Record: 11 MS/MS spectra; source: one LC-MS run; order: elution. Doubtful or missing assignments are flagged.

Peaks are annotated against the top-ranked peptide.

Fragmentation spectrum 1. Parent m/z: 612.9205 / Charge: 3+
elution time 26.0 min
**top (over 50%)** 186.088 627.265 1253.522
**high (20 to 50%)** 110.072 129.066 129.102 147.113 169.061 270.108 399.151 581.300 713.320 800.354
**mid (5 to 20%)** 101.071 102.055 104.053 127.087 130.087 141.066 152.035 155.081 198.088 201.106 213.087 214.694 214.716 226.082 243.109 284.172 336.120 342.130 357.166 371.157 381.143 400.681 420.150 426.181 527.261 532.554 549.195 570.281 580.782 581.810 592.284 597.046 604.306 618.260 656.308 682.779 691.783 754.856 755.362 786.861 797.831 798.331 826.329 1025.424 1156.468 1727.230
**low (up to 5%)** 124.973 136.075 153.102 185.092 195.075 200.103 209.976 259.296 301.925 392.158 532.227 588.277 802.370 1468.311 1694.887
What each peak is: [(101.071, "Q immonium"), (102.055, "E immonium"), (104.053, "M immonium"), (110.072, "H immonium"), (127.087, "GP-CO internal"), (129.066, "GA internal"), (129.102, "y1-H2O"), (130.087, "y1-NH3"), (147.113, "y1"), (155.081, "GP internal"), (169.061, "b2-NH3"), (185.092, "PD-CO internal"), (186.088, "b2"), (213.087, "PD internal"), (226.082, "b3-NH3"), (243.109, "b3"), (270.108, "GPD internal"), (284.172, "y2"), (342.130, "PDE internal"), (357.166, "y6^2"), (399.151, "GPDE internal"), (400.681, "y7^2"), (527.261, "y4"), (618.260, "y12-H2O^2"), (627.265, "y12^2"), (656.308, "y5"), (682.779, "y13-H2O^2"), (691.783, "y13^2"), (713.320, "y6"), (797.831, "y15^2"), (798.331, "y15^2 M+1"), (800.354, "y7"), (826.329, "y16^2"), (1025.424, "y10"), (1156.468, "y11"), (1253.522, "y12")]
Plausible peptides:
1) GQGPDEPMD(-h2o)GASGENEHK	high
Elemental formula: C73H109N23O31S
Calculated monoisotopic mass: 1835.7381 Da
Intensity explained: 74%
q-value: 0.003
From protein: Inositol 1,4,5-trisphosphate-gated calcium channel ITPR1 (Itpr1, P11881)

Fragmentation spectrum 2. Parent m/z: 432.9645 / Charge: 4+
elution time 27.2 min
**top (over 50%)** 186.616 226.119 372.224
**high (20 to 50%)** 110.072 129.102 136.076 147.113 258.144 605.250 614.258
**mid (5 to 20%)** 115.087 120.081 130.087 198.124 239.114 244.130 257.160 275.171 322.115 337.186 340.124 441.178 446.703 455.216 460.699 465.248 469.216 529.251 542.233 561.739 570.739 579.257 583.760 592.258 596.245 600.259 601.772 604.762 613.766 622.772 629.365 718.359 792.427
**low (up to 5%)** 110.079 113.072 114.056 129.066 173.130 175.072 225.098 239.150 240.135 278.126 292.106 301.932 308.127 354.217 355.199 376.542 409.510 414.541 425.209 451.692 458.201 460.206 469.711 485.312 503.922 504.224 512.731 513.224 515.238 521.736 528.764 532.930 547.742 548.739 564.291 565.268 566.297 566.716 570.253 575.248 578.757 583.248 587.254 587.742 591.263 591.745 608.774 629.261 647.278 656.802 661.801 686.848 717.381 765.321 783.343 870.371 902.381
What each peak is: [(110.072, "H immonium"), (129.102, "y1-H2O"), (130.087, "y1-NH3"), (136.076, "Y immonium"), (147.113, "y1"), (175.072, "a2"), (186.616, "y3^2"), (198.124, "PQ-CO internal"), (225.098, "SH internal"), (226.119, "PQ internal"), (239.114, "HT internal"), (257.160, "y2-H2O"), (258.144, "y2-NH3"), (275.171, "y2"), (308.127, "YGS internal"), (322.115, "b3-H2O"), (340.124, "b3"), (354.217, "y3-H2O"), (355.199, "y3-NH3"), (372.224, "y3"), (441.178, "b4"), (460.206, "b8-H2O^2"), (460.699, "b8-NH3^2"), (465.248, "y8^2"), (469.216, "b8^2"), (485.312, "y4"), (542.233, "b9-NH3^2"), (566.297, "y10^2"), (570.253, "b10-H2O^2"), (570.739, "b10-NH3^2"), (579.257, "b10^2"), (613.766, "b11-H2O^2"), (614.258, "b11-NH3^2"), (622.772, "b11^2"), (629.365, "y6"), (686.848, "y12-NH3^2"), (783.343, "b14-NH3^2"), (792.427, "y7")]
Plausible peptides:
1) DSHTR(cit)TTHYGSLPQK	high
Elemental formula: C73H113N23O26
Calculated monoisotopic mass: 1727.8227 Da
Intensity explained: 69%
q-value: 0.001
From protein: Myelin basic protein (Mbp, P04370)

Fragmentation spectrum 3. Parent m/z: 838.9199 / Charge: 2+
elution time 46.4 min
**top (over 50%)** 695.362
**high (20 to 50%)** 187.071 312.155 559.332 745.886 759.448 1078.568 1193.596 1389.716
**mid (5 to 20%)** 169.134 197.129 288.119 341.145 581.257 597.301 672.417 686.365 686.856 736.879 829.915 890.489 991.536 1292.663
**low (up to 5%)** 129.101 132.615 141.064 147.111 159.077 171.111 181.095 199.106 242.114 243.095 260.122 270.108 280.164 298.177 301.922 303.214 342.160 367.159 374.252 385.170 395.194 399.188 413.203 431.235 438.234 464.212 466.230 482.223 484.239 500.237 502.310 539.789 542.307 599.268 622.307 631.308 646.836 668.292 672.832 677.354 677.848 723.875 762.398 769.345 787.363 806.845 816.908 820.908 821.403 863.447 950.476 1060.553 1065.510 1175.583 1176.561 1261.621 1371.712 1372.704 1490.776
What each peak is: [(129.101, "y1-H2O"), (147.111, "y1"), (159.077, "a2"), (169.134, "PV-CO internal"), (187.071, "b2"), (197.129, "PV internal"), (199.106, "TP internal"), (260.122, "a3"), (270.108, "b3-H2O"), (280.164, "TPV-H2O internal"), (288.119, "b3"), (298.177, "TPV internal"), (303.214, "y2"), (312.155, "PVN(deam) internal"), (367.159, "b4-H2O"), (374.252, "y3"), (385.170, "b4"), (399.188, "PVN(deam)S internal"), (413.203, "TPVN(deam) internal"), (466.230, "b5-H2O"), (484.239, "b5"), (500.237, "PVN(deam)ST internal"), (502.310, "y4"), (539.789, "y10^2"), (542.307, "y5-NH3"), (559.332, "y5"), (581.257, "b6-H2O"), (597.301, "y11^2"), (599.268, "b6"), (646.836, "y12^2"), (668.292, "b7-H2O"), (672.417, "y6"), (695.362, "y13^2"), (736.879, "y14-H2O^2"), (745.886, "y14^2"), (759.448, "y7"), (769.345, "b8-H2O"), (829.915, "parent-H2O^2"), (890.489, "y8"), (991.536, "y9"), (1060.553, "y10-H2O"), (1078.568, "y10"), (1175.583, "y11-H2O"), (1176.561, "y11-NH3"), (1193.596, "y11"), (1292.663, "y12"), (1371.712, "y13-H2O"), (1372.704, "y13-H2O M+1"), (1389.716, "y13"), (1490.776, "y14")]
Plausible peptides:
1) GETPVN(deam)STMSIGQARK	very high
Elemental formula: C68H117N21O26S
Calculated monoisotopic mass: 1675.8199 Da
Intensity explained: 87%
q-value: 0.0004
From protein: Guanine nucleotide-binding protein G(I)/G(S)/G(O) subunit gamma-3 (Gng3, P63216)

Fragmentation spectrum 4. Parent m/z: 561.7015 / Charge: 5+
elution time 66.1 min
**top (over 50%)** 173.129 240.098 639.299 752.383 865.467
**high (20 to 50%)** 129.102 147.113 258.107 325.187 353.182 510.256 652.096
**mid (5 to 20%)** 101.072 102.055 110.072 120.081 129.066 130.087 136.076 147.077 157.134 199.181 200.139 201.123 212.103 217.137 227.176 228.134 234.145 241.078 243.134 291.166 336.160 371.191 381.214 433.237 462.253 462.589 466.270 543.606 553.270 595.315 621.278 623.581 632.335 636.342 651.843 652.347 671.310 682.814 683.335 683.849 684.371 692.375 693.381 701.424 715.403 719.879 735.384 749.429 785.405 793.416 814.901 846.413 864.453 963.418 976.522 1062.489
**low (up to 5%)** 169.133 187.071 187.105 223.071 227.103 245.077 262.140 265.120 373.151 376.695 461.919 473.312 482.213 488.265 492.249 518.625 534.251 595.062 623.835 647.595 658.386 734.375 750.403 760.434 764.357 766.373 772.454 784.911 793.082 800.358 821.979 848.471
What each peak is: [(101.072, "Q immonium"), (102.055, "E immonium"), (110.072, "H immonium"), (129.102, "y1-H2O"), (130.087, "y1-NH3"), (136.076, "Y immonium"), (147.113, "y1"), (173.129, "a2"), (201.123, "b2"), (234.145, "y2"), (291.166, "y3"), (336.160, "y6^2"), (482.213, "y8^2"), (534.251, "y5"), (543.606, "y14^3"), (671.310, "y6"), (693.381, "b12-NH3^2"), (750.403, "b13-NH3^2"), (766.373, "y13^2"), (793.082, "y20^3"), (793.416, "y20^3 M+1"), (800.358, "y7"), (814.901, "y14^2"), (963.418, "y8"), (1062.489, "y9")]
Plausible peptides:
1) SLNIVHRDIKPENLLVYEHQDGSK	very high
Elemental formula: C123H198N36O39
Calculated monoisotopic mass: 2803.4617 Da
Intensity explained: 26%
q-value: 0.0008
From protein: Serine/threonine-protein kinase DCLK1 (Dclk1, Q9JLM8)

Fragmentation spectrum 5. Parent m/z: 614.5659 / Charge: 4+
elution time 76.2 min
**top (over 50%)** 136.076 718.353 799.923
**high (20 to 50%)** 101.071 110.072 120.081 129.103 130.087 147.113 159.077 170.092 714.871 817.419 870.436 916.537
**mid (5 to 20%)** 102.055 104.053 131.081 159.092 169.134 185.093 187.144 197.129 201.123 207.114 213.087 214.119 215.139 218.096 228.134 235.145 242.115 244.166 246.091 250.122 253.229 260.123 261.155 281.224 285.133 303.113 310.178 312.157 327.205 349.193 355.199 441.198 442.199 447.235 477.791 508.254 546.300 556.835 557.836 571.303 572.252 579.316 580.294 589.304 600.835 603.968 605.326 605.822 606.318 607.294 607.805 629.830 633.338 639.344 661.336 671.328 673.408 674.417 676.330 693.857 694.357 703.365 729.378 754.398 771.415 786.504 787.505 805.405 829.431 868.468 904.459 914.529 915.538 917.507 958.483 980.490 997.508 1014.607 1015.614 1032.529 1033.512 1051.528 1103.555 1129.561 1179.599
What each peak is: [(101.071, "Q immonium"), (104.053, "M immonium"), (110.072, "H immonium"), (129.103, "y1-H2O"), (130.087, "y1-NH3"), (131.081, "a2"), (136.076, "Y immonium"), (147.113, "y1"), (159.077, "b2"), (242.115, "b3-H2O"), (260.123, "b3"), (310.178, "y2"), (327.205, "VVQ internal"), (355.199, "b4-H2O"), (447.235, "y3"), (546.300, "y4"), (580.294, "b11-H2O^2"), (589.304, "b11^2"), (629.830, "b12-H2O^2"), (661.336, "y5"), (693.857, "b13-H2O^2"), (694.357, "b13-NH3^2"), (718.353, "y6"), (729.378, "b14-H2O^2"), (805.405, "y14^2"), (817.419, "y7"), (980.490, "y8"), (1033.512, "y9-H2O"), (1051.528, "y9"), (1179.599, "y10")]
Plausible peptides:
1) TGTLTTN(deam)RMTVVQAYVGDVHYK	low
2) TGTLTTNRMTVVQAYVGDVHYK selected as M+1	very low
3) TGTLTTNR(cit)MTVVQAYVGDVHYK	very low
From protein: Plasma membrane calcium-transporting ATPase 2 (Atp2b2, Q9R0K7)

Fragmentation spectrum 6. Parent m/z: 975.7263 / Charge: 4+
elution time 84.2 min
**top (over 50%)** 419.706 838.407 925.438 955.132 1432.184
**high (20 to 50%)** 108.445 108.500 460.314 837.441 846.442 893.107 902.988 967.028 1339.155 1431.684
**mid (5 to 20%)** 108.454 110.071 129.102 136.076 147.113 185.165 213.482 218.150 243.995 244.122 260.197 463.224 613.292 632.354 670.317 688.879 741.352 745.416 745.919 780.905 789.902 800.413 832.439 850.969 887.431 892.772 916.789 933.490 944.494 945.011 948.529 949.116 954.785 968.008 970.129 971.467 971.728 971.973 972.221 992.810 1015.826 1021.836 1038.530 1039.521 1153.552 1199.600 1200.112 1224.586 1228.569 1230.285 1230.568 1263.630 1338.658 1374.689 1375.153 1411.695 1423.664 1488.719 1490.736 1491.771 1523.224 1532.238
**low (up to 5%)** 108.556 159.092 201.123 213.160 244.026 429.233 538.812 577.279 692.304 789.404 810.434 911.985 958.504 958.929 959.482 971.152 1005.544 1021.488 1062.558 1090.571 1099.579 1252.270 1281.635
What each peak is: [(110.071, "H immonium"), (129.102, "y1-H2O"), (136.076, "Y immonium"), (147.113, "y1"), (159.092, "W immonium"), (185.165, "a2"), (201.123, "y2-NH3"), (213.160, "b2"), (218.150, "y2"), (419.706, "y8^2"), (463.224, "y9^2"), (538.812, "b10^2"), (577.279, "y11^2"), (613.292, "y5"), (670.317, "y6"), (688.879, "b12^2"), (741.352, "y7"), (745.416, "b13^2"), (745.919, "b13^2 M+1"), (838.407, "y8"), (892.772, "b22^3"), (925.438, "y9"), (945.011, "b16^2"), (954.785, "b24^3"), (971.467, "parent-NH3^4"), (1021.488, "b26^3"), (1038.530, "y10"), (1090.571, "b19^2"), (1153.552, "y11"), (1199.600, "b20^2"), (1200.112, "b20^2 M+1"), (1224.586, "y12"), (1338.658, "b22^2"), (1339.155, "b22^2 M+1"), (1431.684, "b24^2"), (1432.184, "b24^2 M+1"), (1523.224, "b26-NH3^2")]
Plausible peptides:
1) LVLIRHGESAWNLENRFSGW(diox)YDADLSPAGHEEAK	high
Elemental formula: C173H255N49O55
Calculated monoisotopic mass: 3898.8663 Da
Intensity explained: 46%
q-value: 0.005
From protein: Phosphoglycerate mutase 1 (Pgam1, Q9DBJ1)

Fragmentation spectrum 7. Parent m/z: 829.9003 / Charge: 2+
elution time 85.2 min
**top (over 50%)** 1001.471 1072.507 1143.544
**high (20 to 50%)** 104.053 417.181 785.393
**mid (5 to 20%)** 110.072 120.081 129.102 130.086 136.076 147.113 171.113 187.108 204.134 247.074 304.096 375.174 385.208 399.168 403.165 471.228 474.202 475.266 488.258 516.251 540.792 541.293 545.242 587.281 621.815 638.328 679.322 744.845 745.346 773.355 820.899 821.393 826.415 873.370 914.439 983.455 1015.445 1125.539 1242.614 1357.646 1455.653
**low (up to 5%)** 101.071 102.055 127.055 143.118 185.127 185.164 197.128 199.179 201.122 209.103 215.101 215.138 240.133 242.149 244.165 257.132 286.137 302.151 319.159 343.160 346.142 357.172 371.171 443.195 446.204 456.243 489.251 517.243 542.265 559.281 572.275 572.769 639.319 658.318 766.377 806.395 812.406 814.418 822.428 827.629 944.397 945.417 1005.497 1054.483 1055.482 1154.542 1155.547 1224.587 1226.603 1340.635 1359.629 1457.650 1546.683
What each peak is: [(102.055, "E immonium"), (104.053, "M immonium"), (120.081, "F immonium"), (129.102, "y1-H2O"), (130.086, "y1-NH3"), (136.076, "Y immonium"), (143.118, "a2"), (147.113, "y1"), (171.113, "b2"), (187.108, "y2-NH3"), (204.134, "y2"), (215.101, "DV internal"), (242.149, "VAA internal"), (247.074, "MD internal"), (302.151, "b3"), (304.096, "GMD internal"), (319.159, "y3"), (346.142, "MDV internal"), (399.168, "b4-H2O"), (403.165, "GMDV internal"), (417.181, "b4"), (475.266, "y4"), (488.258, "a5"), (516.251, "b5"), (572.275, "y10^2"), (587.281, "b6"), (621.815, "y11^2"), (638.328, "y5"), (658.318, "b7"), (679.322, "y12^2"), (744.845, "y13^2"), (745.346, "b8"), (773.355, "y14^2"), (785.393, "y6"), (820.899, "parent-H2O^2"), (821.393, "parent-NH3^2"), (914.439, "y7"), (983.455, "y8-H2O"), (1001.471, "y8"), (1054.483, "y9-H2O"), (1055.482, "y9-NH3"), (1072.507, "y9"), (1125.539, "y10-H2O"), (1143.544, "y10"), (1224.587, "y11-H2O"), (1242.614, "y11"), (1340.635, "b12"), (1357.646, "y12"), (1455.653, "b13")]
Plausible peptides:
1) IGMDVAASEFYRDGK	very high
Elemental formula: C72H111N19O24S
Calculated monoisotopic mass: 1657.7770 Da
Intensity explained: 76%
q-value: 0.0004
From protein: Gamma-enolase (Eno2, P17183)

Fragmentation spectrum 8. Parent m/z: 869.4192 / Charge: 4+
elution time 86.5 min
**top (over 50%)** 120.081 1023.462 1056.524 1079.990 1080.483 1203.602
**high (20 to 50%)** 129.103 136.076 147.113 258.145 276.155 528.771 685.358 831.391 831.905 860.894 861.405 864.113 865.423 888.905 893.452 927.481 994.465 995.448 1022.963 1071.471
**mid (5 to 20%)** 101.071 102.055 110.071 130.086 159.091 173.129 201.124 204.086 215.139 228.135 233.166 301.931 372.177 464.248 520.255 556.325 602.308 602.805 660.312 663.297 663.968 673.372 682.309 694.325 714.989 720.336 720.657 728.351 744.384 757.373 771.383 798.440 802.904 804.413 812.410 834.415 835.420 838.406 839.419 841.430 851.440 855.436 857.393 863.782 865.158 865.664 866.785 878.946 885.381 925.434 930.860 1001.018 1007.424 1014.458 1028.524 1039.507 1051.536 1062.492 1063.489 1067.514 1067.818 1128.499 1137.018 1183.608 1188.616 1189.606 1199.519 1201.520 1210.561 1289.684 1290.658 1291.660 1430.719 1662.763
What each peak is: [(101.071, "Q immonium"), (102.055, "E immonium"), (110.071, "H immonium"), (120.081, "F immonium"), (129.103, "y1-H2O"), (130.086, "y1-NH3"), (136.076, "Y immonium"), (147.113, "y1"), (228.135, "IN internal"), (258.145, "y2-H2O"), (276.155, "y2"), (372.177, "ELE internal"), (464.248, "b8^2"), (520.255, "b9-NH3^2"), (528.771, "b9^2"), (556.325, "b5"), (602.308, "b10^2"), (602.805, "b10^2 M+1"), (663.297, "y17^3"), (682.309, "y18^3"), (685.358, "b6"), (720.336, "y19^3"), (744.384, "b13^2"), (798.440, "b7"), (831.391, "y14^2"), (865.158, "parent-NH3^4"), (888.905, "y15^2"), (927.481, "b8"), (994.465, "y17^2"), (1014.458, "y18-NH3^2"), (1022.963, "y18^2"), (1023.462, "y18^2 M+1"), (1039.507, "b9-NH3"), (1056.524, "b9"), (1071.471, "y19-NH3^2"), (1079.990, "y19^2"), (1080.483, "y19^2 M+1"), (1203.602, "b10"), (1430.719, "b12")]
Plausible peptides:
1) TNRLAELEEFINGPNN(deam)AHIQQVGDRCYDEK	moderate

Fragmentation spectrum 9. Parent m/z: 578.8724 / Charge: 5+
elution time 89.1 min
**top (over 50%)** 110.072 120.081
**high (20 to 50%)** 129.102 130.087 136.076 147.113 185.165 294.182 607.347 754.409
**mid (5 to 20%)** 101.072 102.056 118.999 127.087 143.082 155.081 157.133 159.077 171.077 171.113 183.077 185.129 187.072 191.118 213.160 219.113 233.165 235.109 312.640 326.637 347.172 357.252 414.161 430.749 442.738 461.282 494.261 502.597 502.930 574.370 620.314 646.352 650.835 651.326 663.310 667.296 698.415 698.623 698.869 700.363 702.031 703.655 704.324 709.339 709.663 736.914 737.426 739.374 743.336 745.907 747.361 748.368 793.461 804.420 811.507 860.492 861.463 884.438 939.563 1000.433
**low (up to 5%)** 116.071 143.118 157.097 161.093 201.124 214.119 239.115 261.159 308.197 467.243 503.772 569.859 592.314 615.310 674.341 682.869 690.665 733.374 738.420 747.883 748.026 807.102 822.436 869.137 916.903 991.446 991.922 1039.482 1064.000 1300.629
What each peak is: [(102.056, "E immonium"), (110.072, "H immonium"), (120.081, "F immonium"), (129.102, "y1-H2O"), (130.087, "y1-NH3"), (143.082, "a2"), (147.113, "y1"), (171.077, "b2"), (214.119, "a3"), (294.182, "y2"), (326.637, "b7^2"), (414.161, "b5"), (494.261, "y4"), (502.597, "y12^3"), (502.930, "y12^3 M+1"), (607.347, "y5"), (667.296, "b19^3"), (709.339, "y18^3"), (754.409, "y6"), (884.438, "y14^2"), (991.922, "b19-NH3^2"), (1000.433, "b19^2")]
Plausible peptides:
1) ST(-h2o)AGDTHLGGEDFDNRMVNHFIAEFK	very low
2) S(-h2o)TAGDTHLGGEDFDNRMVNHFIAEFK	very low
3) STAGD(-h2o)THLGGEDFDNRMVNHFIAEFK	very low
Too few site-determining ions to place the modification firmly.

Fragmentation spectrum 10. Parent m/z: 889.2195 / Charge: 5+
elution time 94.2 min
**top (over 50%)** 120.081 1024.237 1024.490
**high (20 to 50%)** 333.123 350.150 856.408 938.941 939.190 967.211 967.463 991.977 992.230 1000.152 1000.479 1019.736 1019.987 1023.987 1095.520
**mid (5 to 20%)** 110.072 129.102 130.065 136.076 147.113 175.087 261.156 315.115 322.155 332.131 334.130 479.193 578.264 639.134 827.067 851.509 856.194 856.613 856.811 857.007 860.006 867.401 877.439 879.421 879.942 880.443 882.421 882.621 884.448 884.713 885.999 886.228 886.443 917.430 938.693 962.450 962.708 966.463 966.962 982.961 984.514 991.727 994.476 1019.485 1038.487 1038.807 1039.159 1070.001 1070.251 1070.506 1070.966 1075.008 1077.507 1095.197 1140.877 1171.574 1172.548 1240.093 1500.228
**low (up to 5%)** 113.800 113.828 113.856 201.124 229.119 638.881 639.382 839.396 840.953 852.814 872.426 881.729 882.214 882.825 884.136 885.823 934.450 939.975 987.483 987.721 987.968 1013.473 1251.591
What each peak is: [(110.072, "H immonium"), (120.081, "F immonium"), (129.102, "y1-H2O"), (136.076, "Y immonium"), (147.113, "y1"), (261.156, "y3"), (322.155, "a2"), (350.150, "b2"), (479.193, "b3"), (578.264, "b4"), (827.067, "y22^3"), (839.396, "y8"), (885.823, "parent-NH3^5"), (984.514, "y17^2"), (1000.152, "y27^3"), (1000.479, "y27^3 M+1"), (1038.487, "y28^3"), (1038.807, "b27^3"), (1095.197, "y30^3"), (1140.877, "y31^3"), (1171.574, "y21^2"), (1240.093, "y22^2")]
Plausible peptides:
1) FW(ox)EVISDEHGIDPTGTYHGDSDLQLERINVYYNEATGGK	low

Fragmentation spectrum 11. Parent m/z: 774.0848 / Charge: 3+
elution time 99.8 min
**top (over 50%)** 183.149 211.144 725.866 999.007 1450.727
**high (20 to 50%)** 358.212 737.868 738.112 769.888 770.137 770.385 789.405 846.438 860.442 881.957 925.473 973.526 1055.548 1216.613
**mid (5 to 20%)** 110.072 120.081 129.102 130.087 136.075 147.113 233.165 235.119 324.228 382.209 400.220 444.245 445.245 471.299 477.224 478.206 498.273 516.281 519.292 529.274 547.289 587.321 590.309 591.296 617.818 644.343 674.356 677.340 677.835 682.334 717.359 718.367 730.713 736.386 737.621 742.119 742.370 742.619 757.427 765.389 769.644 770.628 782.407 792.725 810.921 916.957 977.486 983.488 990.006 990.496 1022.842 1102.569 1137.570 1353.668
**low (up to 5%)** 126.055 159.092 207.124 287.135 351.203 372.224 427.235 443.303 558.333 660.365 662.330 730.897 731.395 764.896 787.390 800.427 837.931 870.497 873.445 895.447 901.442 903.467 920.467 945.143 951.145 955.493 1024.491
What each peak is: [(110.072, "H immonium"), (120.081, "F immonium"), (183.149, "a2"), (207.124, "PH-CO internal"), (211.144, "b2"), (235.119, "PH internal"), (287.135, "SAAG internal"), (324.228, "b3"), (358.212, "PIF internal"), (443.303, "a4"), (445.245, "PIFS internal"), (471.299, "b4"), (477.224, "y4"), (478.206, "PHNE internal"), (516.281, "PIFSA internal"), (558.333, "b5"), (587.321, "PIFSAA internal"), (590.309, "y5"), (662.330, "PHNEIA internal"), (674.356, "b13^2"), (677.340, "y12^2"), (717.359, "y13-NH3^2"), (718.367, "y6"), (725.866, "y13^2"), (730.897, "b14^2"), (731.395, "b14^2 M+1"), (736.386, "y21^3"), (757.427, "b8"), (782.407, "y14^2"), (789.405, "y7"), (810.921, "y15^2"), (837.931, "y16-NH3^2"), (846.438, "y16^2"), (860.442, "y8"), (873.445, "y17-NH3^2"), (881.957, "y17^2"), (916.957, "y18-NH3^2"), (925.473, "y18^2"), (973.526, "y9"), (990.006, "y19-H2O^2"), (990.496, "y19-NH3^2"), (999.007, "y19^2"), (1055.548, "y20^2"), (1102.569, "y10"), (1216.613, "y11"), (1353.668, "y12"), (1450.727, "y13")]
Plausible peptides:
1) IPIFSAAGLPHNEIAAQICRQA	very high
Elemental formula: C103H166N30O29S
Calculated monoisotopic mass: 2319.2158 Da
Intensity explained: 69%
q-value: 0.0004

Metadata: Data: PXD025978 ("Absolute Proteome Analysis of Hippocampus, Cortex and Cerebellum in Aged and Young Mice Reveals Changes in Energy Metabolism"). Sample organism: Mus musculus. Experimental condition: strain: C57BL/10J; extract: SDS lysate, MED FASP LysC and trypsin digest. The protein sample was treated with trypsin for digestion. Instrument used: Q Exactive HF. Fragmentation used: HCD.